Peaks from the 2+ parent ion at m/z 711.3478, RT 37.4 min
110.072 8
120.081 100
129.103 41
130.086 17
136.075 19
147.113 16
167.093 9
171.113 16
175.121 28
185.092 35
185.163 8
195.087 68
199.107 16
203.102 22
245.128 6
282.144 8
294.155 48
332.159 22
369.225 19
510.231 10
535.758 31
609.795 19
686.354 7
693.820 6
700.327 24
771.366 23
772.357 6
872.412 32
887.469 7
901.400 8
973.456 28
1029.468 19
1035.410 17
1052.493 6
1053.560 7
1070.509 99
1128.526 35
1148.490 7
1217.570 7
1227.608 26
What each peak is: 195.087 is b2, 294.155 is b3, 1128.526 is y9, 175.121 is y1, 1227.608 is y10, 136.075 is imm Y, 1029.468 is y8, 510.231 is y4, 167.093 is a2, 901.400 is y7, 110.072 is imm H
Best candidate: GHVVQYIDYGDR (very high)
Mods: none
Theoretical neutral mass: 1420.6735 Da
Neutral mass: 1420.681 Da

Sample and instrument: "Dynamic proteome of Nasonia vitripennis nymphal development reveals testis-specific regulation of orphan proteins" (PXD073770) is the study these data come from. The sample is from Nasonia vitripennis. The proteins had been digested by trypsin. Instrument: Q Exactive HF.